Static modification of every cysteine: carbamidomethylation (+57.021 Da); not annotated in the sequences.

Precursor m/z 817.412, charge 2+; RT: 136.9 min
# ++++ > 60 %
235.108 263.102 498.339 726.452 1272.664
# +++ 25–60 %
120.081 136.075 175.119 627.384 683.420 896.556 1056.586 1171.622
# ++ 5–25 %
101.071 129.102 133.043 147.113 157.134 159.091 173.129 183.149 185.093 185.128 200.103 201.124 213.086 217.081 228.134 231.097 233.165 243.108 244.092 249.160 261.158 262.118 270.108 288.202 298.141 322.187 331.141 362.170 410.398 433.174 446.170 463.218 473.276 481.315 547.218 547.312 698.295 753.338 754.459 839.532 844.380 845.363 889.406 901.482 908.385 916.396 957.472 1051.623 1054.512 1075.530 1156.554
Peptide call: DFVTDCGIVEPLLR
Confidence in the match: 99%
PTMs: only the fixed ones
Elemental formula: C72H116N18O23S
Calculated monoisotopic mass: 1632.8181 Da
Cleavages seen: 11 of 13
Precursor neutral mass: 1632.809 Da
Order not fixed by the main ion series: D1-F2, P11-L12
Peak identities:
immonium F 120.081
immonium C(cam) 133.043
int. VT-CO 173.129
y1+ 175.119
int. VT 201.124
int. TD 217.081
a2+ 235.108
b2+ 263.102
y2+ 288.202
int. CGI 331.141
b3+ 362.170
int. DCGI 446.170
b4+ 463.218
y4-NH3+ 481.315
y4+ 498.339
y5+ 627.384
y6+ 726.452
y7+ 839.532
y8+ 896.556
b8+ 908.385
y9+ 1056.586
y10+ 1171.622
y11+ 1272.664

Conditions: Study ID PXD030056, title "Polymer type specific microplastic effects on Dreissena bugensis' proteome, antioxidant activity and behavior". The sample was sourced from Dreissena rostriformis bugensis. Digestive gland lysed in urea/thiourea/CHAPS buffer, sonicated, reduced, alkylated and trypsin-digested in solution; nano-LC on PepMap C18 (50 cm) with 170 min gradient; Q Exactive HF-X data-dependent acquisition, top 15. Recorded for this sample: material: digestive gland. Proteolysis: trypsin. These spectra were measured on Q Exactive HF-X.